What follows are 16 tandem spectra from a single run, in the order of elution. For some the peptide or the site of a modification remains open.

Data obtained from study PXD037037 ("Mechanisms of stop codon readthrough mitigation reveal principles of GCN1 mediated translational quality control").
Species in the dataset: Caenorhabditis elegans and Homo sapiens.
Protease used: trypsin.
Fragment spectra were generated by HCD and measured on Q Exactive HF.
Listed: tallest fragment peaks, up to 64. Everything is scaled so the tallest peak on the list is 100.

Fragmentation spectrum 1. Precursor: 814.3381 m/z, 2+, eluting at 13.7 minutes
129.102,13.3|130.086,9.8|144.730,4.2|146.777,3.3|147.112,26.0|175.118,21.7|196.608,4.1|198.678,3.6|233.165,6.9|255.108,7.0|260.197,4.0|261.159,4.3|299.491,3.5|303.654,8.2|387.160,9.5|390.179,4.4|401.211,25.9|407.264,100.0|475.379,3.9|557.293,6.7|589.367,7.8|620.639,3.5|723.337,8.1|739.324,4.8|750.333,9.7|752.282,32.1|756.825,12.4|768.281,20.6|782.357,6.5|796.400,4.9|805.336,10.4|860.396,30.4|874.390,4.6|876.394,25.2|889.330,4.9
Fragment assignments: [(175.118, "y1"), (876.394, "y8"), (756.825, "y13^2"), (387.160, "b3"), (752.282, "b6"), (255.108, "b2-17"), (805.336, "parent-18^2")]
Peptide: DRDYSDHP(ox)SGGSYR (30%); alternatively DRDYSDH(ox)PSGGSYR (5%)
Positional isomers that this scan does not fully resolve.

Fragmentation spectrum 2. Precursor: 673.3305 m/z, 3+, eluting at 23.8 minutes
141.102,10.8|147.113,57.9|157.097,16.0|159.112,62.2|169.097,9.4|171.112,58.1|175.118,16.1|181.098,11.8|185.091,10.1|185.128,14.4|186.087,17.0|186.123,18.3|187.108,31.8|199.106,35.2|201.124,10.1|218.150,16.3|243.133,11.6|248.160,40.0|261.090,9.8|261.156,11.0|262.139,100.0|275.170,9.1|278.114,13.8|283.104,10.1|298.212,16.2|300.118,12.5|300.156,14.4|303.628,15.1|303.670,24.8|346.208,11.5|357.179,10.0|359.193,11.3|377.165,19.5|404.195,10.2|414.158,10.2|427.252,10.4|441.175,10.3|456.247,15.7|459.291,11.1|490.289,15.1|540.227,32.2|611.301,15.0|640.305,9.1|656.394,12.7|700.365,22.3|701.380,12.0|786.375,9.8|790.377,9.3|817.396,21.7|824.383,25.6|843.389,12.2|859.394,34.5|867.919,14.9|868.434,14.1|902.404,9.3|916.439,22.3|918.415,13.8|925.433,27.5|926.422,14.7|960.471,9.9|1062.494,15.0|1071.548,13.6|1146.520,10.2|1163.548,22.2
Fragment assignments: [(147.113, "y1"), (262.139, "y2"), (377.165, "y3"), (540.227, "y4"), (824.383, "y7"), (925.433, "y8"), (1062.494, "y9"), (1163.548, "y10"), (817.396, "y14^2"), (867.919, "y15^2"), (916.439, "y16^2"), (611.301, "y16^3"), (640.305, "y17^3"), (187.108, "b2"), (1146.520, "y10-17"), (859.394, "y15-17^2"), (169.097, "b2-18"), (159.112, "a2"), (157.097, "int(SP-28)"), (171.112, "int(PT-28)"), (181.098, "int(PT-18)"), (185.091, "int(SP)"), (186.087, "int(GQ)"), (199.106, "int(PT)"), (201.124, "int(VT)")]
Peptide: VSPTGEK(cam)VTHTGQVYDDK (70%)

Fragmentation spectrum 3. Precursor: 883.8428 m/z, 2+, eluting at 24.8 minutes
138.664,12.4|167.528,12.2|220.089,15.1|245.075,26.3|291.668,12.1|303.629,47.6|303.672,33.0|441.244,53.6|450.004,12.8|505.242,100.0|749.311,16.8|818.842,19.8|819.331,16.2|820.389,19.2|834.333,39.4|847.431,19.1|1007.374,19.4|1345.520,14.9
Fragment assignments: [(505.242, "y4"), (749.311, "y6"), (819.331, "y13^2"), (245.075, "b2"), (441.244, "y4-64")]
Peptide: EDLNC(cam)QEEEDPM(ox)NK (40%)

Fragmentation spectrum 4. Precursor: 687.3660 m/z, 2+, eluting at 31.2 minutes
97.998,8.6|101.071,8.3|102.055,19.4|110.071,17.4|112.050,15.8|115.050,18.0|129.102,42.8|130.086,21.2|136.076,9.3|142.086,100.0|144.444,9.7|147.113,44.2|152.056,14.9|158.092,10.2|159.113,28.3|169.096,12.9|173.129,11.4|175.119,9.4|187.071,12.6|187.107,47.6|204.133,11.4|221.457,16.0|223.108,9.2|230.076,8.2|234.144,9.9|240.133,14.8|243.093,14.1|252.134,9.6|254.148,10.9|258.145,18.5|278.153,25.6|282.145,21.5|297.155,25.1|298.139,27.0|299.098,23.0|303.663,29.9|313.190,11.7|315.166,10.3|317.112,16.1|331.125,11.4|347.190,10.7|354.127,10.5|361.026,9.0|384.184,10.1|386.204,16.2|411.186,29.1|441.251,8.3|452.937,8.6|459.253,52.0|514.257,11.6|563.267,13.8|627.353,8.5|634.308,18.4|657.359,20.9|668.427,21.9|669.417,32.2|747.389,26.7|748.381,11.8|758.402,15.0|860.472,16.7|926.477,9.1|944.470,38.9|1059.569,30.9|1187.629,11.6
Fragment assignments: [(147.113, "y1"), (347.190, "y3"), (563.267, "y5"), (634.308, "y6"), (747.389, "y7"), (860.472, "y8"), (1059.569, "y10"), (1187.629, "y11"), (315.166, "b2"), (386.204, "b3"), (514.257, "b4"), (627.353, "b5"), (129.102, "y1-18"), (130.086, "y1-17"), (258.145, "y2-18"), (297.155, "b2-18"), (298.139, "b2-17"), (159.113, "a1"), (101.071, "Q immonium"), (102.055, "E immonium")]
Peptide: K(cm)QAQILASEAEK (75%)

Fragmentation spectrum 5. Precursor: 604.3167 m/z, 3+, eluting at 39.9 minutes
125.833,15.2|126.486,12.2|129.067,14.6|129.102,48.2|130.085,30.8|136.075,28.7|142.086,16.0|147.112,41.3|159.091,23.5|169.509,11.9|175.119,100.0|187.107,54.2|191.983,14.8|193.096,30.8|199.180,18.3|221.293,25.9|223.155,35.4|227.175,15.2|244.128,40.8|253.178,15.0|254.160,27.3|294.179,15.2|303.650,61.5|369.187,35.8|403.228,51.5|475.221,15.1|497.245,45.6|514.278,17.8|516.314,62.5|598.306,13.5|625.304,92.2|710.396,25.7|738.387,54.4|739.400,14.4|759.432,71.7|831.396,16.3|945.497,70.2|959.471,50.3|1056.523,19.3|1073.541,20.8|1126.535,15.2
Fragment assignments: [(175.119, "y1"), (403.228, "y3"), (516.314, "y4"), (759.432, "y6"), (945.497, "y8"), (254.160, "b2"), (369.187, "b3"), (497.245, "b4"), (625.304, "b5"), (738.387, "b6"), (1056.523, "y9-17"), (710.396, "a6"), (199.180, "int(II-28)"), (227.175, "int(II)"), (244.128, "int(GK(cm))")]
Peptide: RPDQQLQGEGK(cm)IIDR (75%)

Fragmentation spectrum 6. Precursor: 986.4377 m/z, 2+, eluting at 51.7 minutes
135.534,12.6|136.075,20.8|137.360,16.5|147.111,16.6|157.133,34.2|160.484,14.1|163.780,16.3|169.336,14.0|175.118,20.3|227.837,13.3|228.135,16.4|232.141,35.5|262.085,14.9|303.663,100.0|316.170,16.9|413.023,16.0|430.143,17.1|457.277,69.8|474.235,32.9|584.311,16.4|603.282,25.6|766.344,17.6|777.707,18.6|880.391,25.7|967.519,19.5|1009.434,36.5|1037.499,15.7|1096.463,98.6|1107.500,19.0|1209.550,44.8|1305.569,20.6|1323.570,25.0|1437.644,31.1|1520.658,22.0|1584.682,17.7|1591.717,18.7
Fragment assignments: [(175.118, "y1"), (232.141, "y2"), (474.235, "y4"), (603.282, "y5"), (766.344, "y6"), (880.391, "y7"), (1009.434, "y8"), (1096.463, "y9"), (1209.550, "y10"), (1323.570, "y11"), (1437.644, "y12"), (1584.682, "y13"), (316.170, "b3"), (1305.569, "y11-18"), (1591.717, "y14-64"), (157.133, "a2"), (228.135, "int(NL)"), (262.085, "int(M(ox)N)"), (136.075, "Y immonium")]
Peptide: ALMAM(ox)NNLSENYENQGR selected as M+1 (98%)
Theoretical neutral mass: 1969.8622 Da

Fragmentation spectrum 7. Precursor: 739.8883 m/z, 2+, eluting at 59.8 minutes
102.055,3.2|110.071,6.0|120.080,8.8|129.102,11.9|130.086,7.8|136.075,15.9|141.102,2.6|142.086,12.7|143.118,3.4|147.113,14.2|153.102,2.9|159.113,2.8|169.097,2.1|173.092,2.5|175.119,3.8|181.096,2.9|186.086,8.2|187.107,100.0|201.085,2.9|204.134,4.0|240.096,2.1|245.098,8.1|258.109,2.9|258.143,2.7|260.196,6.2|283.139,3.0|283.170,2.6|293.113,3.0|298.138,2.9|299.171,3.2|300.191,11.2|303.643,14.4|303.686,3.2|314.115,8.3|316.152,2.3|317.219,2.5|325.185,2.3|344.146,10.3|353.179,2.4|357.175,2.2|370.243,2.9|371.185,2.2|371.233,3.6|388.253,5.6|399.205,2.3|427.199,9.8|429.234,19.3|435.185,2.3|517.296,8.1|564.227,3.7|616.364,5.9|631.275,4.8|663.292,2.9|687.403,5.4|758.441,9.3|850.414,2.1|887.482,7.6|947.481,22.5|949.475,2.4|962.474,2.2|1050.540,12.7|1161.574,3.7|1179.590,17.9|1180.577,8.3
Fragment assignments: [(147.113, "y1"), (260.196, "y2"), (388.253, "y3"), (517.296, "y4"), (616.364, "y5"), (687.403, "y6"), (758.441, "y7"), (887.482, "y8"), (1050.540, "y9"), (1179.590, "y10"), (300.191, "b2"), (429.234, "b3"), (962.474, "b8"), (129.102, "y1-18"), (130.086, "y1-17"), (370.243, "y3-18"), (1161.574, "y10-18"), (357.175, "int(VEQ)"), (435.185, "int(YEAA)"), (102.055, "E immonium"), (136.075, "Y immonium")]
Peptide: LK(cm)EYEAAVEQLK (75%)

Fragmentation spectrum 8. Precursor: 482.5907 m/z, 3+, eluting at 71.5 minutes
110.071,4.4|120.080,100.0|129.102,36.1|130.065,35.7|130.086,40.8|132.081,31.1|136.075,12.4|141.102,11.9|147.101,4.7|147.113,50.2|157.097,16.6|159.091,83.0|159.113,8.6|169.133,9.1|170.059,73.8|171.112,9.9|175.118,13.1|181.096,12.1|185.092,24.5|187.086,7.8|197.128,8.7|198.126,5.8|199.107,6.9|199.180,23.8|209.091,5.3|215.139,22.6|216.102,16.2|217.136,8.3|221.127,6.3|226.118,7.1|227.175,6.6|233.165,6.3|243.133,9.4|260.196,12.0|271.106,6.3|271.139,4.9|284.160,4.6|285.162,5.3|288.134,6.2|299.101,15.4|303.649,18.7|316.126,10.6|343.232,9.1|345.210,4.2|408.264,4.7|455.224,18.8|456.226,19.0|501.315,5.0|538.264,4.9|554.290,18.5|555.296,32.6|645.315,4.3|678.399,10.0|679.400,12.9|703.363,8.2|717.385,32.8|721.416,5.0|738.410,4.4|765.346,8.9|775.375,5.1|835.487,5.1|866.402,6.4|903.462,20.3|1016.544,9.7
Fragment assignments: [(147.113, "y1"), (345.210, "y3"), (501.315, "y4"), (717.385, "y6"), (903.462, "y7"), (1016.544, "y8"), (316.126, "b2"), (129.102, "y1-18"), (130.086, "y1-17"), (288.134, "a2"), (159.091, "W immonium")]
Peptide: WEILWSERPTK selected as M+1 (99%)
Theoretical neutral mass: 1443.7510 Da

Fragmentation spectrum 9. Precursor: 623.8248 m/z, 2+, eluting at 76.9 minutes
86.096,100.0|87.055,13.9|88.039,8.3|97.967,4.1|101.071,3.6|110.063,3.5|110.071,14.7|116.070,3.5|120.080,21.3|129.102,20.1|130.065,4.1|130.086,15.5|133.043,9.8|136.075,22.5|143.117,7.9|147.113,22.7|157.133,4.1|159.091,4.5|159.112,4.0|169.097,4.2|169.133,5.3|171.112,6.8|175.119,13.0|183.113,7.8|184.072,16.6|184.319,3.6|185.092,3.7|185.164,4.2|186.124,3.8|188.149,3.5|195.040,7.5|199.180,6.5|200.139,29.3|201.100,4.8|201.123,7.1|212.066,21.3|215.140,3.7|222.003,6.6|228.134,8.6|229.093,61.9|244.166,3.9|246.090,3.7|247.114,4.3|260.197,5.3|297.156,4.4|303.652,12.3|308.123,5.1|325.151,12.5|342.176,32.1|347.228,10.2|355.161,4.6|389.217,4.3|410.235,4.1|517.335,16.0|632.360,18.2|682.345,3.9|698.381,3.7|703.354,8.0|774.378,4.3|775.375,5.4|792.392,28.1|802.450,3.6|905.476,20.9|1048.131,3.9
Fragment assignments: [(147.113, "y1"), (260.197, "y2"), (347.228, "y3"), (517.335, "y5"), (632.360, "y6"), (792.392, "y7"), (905.476, "y8"), (229.093, "b2"), (342.176, "b3"), (129.102, "y1-18"), (130.086, "y1-17"), (774.378, "y7-18"), (212.066, "b2-17"), (325.151, "b3-17"), (87.055, "a1"), (201.100, "a2"), (143.117, "int(GL-28)"), (171.112, "int(GL)"), (183.113, "int(LS-18)"), (200.139, "int(NL-28)"), (201.123, "int(LS)"), (228.134, "int(NL)"), (86.096, "L/I immonium"), (133.043, "C(cam) immonium")]
Peptide: NNLLC(cam)N(deam)GLSLK (99%)
Theoretical neutral mass: 1245.6387 Da

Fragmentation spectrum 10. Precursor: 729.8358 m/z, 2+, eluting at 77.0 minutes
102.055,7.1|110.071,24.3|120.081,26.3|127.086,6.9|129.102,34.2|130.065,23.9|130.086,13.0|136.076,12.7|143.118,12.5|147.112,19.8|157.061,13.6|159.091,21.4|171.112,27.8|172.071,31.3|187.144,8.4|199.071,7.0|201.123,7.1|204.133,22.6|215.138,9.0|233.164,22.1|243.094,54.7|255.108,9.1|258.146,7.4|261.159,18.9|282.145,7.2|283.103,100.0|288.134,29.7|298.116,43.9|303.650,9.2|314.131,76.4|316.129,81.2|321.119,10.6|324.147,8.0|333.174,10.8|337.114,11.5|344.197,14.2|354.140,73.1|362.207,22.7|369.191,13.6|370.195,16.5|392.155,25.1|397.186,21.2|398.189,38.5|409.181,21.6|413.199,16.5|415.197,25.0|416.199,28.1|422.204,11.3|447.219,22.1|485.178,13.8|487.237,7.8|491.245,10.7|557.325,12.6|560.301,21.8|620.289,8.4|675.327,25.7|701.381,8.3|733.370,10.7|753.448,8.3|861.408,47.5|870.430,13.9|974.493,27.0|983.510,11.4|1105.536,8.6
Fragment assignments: [(147.112, "y1"), (204.133, "y2"), (333.174, "y3"), (447.219, "y4"), (560.301, "y5"), (675.327, "y6"), (861.408, "y7"), (974.493, "y8"), (1105.536, "y9"), (283.103, "b3"), (354.140, "b4"), (485.178, "b5"), (129.102, "y1-18"), (130.086, "y1-17"), (422.204, "y7-18^2"), (337.114, "b4-17"), (255.108, "a3"), (415.197, "int(LWD)"), (102.055, "E immonium"), (159.091, "W immonium")]
Peptide: D(-h2o)GQAMLWDLNEGK (85%)
Theoretical neutral mass: 1457.6609 Da

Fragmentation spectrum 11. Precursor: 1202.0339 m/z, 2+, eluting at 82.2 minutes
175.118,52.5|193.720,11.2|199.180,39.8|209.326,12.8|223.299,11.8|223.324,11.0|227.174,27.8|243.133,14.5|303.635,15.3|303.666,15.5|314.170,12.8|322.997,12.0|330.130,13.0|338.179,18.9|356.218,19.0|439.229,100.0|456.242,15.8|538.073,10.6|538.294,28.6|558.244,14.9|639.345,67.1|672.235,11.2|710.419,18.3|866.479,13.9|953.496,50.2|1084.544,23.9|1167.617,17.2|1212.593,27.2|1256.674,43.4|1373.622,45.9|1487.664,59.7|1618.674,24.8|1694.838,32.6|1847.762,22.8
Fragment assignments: [(175.118, "y1"), (338.179, "y2"), (439.229, "y3"), (538.294, "y4"), (639.345, "y5"), (866.479, "y7"), (953.496, "y8"), (1084.544, "y9"), (1373.622, "y11"), (1487.664, "y12"), (1618.674, "y13"), (1847.762, "y15"), (227.174, "b2"), (356.218, "b3"), (199.180, "a2"), (243.133, "int(IE)"), (314.170, "int(IEA)"), (330.130, "int(EAE)")]
Peptide: LIEAEDNMNC(cam)Q(deam)MSNITVTYR (65%); alternatively LIEAEDNMN(deam)C(cam)QMSNITVTYR (35%)
Positional isomers that this scan does not fully resolve.

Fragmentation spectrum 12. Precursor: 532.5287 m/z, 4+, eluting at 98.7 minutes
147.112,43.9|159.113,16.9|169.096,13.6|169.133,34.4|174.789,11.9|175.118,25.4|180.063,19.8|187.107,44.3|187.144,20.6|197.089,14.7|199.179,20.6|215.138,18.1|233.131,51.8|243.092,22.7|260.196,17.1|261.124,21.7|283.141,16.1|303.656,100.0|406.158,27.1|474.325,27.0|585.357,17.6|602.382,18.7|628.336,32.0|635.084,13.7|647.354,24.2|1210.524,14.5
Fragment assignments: [(147.112, "y1"), (260.196, "y2"), (187.144, "y3^2"), (474.325, "y4"), (602.382, "y5"), (261.124, "b2"), (585.357, "y5-17"), (233.131, "a2")]
Peptide: M(ox)LFESLHHGLDDIQTLIK selected as M+1 (90%)
Theoretical neutral mass: 2125.0878 Da

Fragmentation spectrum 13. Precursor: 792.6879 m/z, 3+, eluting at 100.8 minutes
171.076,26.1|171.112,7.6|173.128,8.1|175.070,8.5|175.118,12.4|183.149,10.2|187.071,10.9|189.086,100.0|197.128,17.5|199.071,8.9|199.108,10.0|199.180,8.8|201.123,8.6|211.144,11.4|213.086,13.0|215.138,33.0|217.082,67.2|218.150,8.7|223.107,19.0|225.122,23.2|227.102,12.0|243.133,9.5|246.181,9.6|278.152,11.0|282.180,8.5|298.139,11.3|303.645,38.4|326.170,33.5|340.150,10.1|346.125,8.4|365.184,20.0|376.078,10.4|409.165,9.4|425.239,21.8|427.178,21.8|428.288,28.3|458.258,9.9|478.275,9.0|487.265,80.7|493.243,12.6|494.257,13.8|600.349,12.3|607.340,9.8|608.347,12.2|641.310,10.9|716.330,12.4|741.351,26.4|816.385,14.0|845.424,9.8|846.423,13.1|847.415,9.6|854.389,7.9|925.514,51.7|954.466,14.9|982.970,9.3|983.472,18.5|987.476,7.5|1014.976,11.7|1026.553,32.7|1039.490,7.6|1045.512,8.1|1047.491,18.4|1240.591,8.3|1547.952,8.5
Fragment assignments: [(278.152, "y2"), (365.184, "y3"), (493.243, "y5"), (816.385, "y14^2"), (1014.976, "y18^2"), (217.082, "b2"), (346.125, "b3"), (303.645, "y6-18^2"), (854.389, "y8-64"), (982.970, "y18-64^2"), (199.071, "b2-18"), (189.086, "a2"), (983.472, "y18-64^2 isotope")]
Peptide: SEEGPGWTILRDDFM(ox)MGASMK selected as M+2 (45%); alternatively SEEGPGWTILRDDFMM(ox)GASMK selected as M+2 (40%)
Positional isomers that this scan does not fully resolve.

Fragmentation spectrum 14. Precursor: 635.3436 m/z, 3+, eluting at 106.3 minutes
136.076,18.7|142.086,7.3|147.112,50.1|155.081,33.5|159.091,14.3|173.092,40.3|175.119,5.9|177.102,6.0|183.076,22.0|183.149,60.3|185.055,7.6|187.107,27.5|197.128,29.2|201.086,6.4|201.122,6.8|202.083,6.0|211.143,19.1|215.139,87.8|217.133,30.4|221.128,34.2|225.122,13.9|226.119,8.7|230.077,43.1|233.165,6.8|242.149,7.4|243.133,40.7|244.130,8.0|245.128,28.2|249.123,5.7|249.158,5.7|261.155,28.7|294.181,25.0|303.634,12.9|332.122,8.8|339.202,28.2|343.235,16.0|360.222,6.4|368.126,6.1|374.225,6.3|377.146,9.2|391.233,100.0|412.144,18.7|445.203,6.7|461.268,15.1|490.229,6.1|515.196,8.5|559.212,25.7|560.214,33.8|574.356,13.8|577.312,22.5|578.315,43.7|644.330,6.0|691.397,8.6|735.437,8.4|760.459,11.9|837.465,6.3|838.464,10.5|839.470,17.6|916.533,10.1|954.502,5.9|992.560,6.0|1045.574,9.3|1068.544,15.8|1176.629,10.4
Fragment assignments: [(147.112, "y1"), (261.155, "y2"), (360.222, "y3"), (461.268, "y4"), (574.356, "y5"), (760.459, "y6"), (916.533, "y8"), (1045.574, "y9"), (1176.629, "y10"), (243.133, "b2"), (244.130, "y2-17"), (644.330, "y11-17^2"), (225.122, "b2-18"), (215.139, "a2"), (339.202, "int(PIQ)")]
Peptide: ELFPIQMEGVK(cm)LTVNK (75%)

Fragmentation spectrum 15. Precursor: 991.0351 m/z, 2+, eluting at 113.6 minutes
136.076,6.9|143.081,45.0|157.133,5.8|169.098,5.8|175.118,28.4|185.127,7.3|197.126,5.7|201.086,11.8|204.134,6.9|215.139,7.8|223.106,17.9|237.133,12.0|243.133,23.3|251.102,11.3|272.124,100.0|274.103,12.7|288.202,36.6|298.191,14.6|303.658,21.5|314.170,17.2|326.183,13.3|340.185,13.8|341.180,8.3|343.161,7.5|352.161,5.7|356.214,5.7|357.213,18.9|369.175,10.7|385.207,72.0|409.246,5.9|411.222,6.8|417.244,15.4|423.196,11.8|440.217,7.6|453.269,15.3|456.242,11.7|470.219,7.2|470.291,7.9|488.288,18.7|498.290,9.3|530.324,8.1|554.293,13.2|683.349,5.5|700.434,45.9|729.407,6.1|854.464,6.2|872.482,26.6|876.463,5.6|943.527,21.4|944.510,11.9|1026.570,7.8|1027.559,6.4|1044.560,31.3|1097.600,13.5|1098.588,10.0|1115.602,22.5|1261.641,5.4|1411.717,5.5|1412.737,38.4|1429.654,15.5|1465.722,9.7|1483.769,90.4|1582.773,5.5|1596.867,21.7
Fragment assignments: [(175.118, "y1"), (288.202, "y2"), (417.244, "y3"), (530.324, "y4"), (700.434, "y6"), (872.482, "y8"), (943.527, "y9"), (1044.560, "y10"), (1115.602, "y11"), (1412.737, "y14"), (1483.769, "y15"), (1596.867, "y16"), (143.081, "b2"), (272.124, "b3"), (385.207, "b4"), (498.290, "b5"), (854.464, "y8-18"), (1097.600, "y11-18"), (1098.588, "y11-17"), (357.213, "a4"), (157.133, "int(IA-28)"), (185.127, "int(IA)"), (201.086, "int(AE)"), (215.139, "int(EL-28)"), (243.133, "int(EL)"), (314.170, "int(AEL)"), (343.161, "int(GDGL)"), (356.214, "int(ELI)"), (369.175, "int(IAN(-nh3)S)")]
Peptide: AAELIAN(-nh3)SLATAGDGLIELR (70%)

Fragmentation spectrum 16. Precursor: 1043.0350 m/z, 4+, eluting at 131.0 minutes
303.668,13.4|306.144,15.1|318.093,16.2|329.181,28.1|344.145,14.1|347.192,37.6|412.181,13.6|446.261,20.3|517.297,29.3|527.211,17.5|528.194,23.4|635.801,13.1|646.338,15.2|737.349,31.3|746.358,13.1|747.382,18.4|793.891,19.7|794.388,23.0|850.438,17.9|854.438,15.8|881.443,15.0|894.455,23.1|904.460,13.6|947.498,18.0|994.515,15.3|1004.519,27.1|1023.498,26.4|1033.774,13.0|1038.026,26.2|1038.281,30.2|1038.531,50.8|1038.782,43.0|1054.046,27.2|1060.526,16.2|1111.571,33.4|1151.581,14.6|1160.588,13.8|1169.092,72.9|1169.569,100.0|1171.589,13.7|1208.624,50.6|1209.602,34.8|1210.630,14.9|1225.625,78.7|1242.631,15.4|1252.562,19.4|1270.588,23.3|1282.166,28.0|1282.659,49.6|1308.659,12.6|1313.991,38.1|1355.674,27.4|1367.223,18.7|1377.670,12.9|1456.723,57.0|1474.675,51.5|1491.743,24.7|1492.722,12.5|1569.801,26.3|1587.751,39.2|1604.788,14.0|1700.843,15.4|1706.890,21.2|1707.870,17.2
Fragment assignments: [(347.192, "y3"), (446.261, "y4"), (517.297, "y5"), (646.338, "y6"), (747.382, "y7"), (894.455, "y8"), (1023.498, "y9"), (1151.581, "y10"), (1208.624, "y11"), (1355.674, "y12"), (1456.723, "y13"), (1569.801, "y14"), (1706.890, "y15"), (904.460, "y16^2"), (1004.519, "y18^2"), (1054.046, "y19^2"), (1111.571, "y20^2"), (1169.092, "y21^2"), (1225.625, "y22^2"), (1282.166, "y23^2"), (1367.223, "y25^2"), (994.515, "y27^3"), (1313.991, "y36^3"), (746.358, "b14^2"), (1604.788, "b15"), (329.181, "y3-18"), (1160.588, "y21-17^2"), (412.181, "b4-18"), (527.211, "b5-18"), (528.194, "b5-17"), (1270.588, "b12-17"), (635.801, "b12-17^2"), (1474.675, "b14-17"), (737.349, "b14-18^2"), (1587.751, "b15-17"), (793.891, "b15-18^2"), (794.388, "b15-17^2"), (1700.843, "b16-17"), (850.438, "b16-18^2"), (1171.589, "b22-18^2"), (1038.026, "parent-18^4"), (1038.281, "parent-17^4"), (306.144, "int(TFG)"), (318.093, "int(SDD)"), (344.145, "int(DDL)"), (1038.531, "parent-17^4 isotope"), (1038.782, "parent-17^4 2nd isotope"), (1282.659, "y23^2 isotope")]
Peptide: QVSDDLTERAATFGLILDDVSLTHLTFGKEFTEAVEAK selected as M+2 (99%)
Theoretical neutral mass: 4166.1059 Da